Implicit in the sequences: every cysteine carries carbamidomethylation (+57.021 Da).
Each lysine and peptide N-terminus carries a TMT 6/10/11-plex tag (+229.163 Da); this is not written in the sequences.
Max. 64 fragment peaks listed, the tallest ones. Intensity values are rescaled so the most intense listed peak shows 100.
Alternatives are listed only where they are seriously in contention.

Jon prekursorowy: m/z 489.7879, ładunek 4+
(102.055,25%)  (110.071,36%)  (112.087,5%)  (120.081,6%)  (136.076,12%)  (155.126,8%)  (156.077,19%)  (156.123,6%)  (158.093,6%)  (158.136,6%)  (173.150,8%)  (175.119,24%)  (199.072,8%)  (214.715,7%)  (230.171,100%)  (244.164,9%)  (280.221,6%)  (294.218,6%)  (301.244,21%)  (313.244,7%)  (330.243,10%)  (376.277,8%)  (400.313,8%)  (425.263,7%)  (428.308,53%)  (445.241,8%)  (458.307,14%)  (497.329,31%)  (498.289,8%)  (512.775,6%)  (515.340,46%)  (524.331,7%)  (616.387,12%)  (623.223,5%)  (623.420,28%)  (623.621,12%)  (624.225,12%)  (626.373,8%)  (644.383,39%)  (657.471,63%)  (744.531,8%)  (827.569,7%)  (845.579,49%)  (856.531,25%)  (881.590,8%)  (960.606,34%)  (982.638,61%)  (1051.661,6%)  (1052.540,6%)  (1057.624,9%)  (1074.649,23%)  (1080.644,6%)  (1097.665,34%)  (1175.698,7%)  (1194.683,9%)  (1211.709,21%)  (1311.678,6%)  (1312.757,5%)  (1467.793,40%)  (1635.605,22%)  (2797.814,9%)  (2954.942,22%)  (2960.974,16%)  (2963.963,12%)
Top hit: VVSETNDTKVLRH
Est. probability: 99%
Elemental formula: C79[13C]8H148N22[15N]2O26
Calculated mass: 1955.1206 Da
Precursor error: +1.0 ppm
Explained intensity: 49%
Backbone bonds with an ion: 10 of 12
Organism: Homo sapiens
Stretches of unproven order: V1-V2, L11-R12
What each peak is:
ion	m/z
E immonium	102.06
H immonium	110.07
R-NH3 immonium	112.09
y1	156.08
whole tag	230.17
a1	301.24
a2	400.31
y3	425.26
b2	428.31
b3-H2O	497.33
b3	515.34
y4	524.33
a4	616.39
b4-H2O	626.37
b4	644.38
y5	881.59
y6	982.64
y7-NH3	1080.64
y7	1097.67
y8-NH3	1194.68
y8	1211.71
y9	1312.76

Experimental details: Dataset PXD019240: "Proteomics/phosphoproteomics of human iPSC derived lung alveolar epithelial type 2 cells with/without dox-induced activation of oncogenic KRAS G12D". Sample species: Homo sapiens. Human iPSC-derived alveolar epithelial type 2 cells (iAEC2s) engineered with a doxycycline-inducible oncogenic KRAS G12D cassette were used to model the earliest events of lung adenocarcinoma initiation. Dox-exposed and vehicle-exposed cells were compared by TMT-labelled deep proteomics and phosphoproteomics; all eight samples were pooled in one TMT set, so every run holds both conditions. Proteins were cut into peptides with trypsin. What were the spectra measured on? Q Exactive HF-X. Note that fragments of known charge are reported as if singly charged.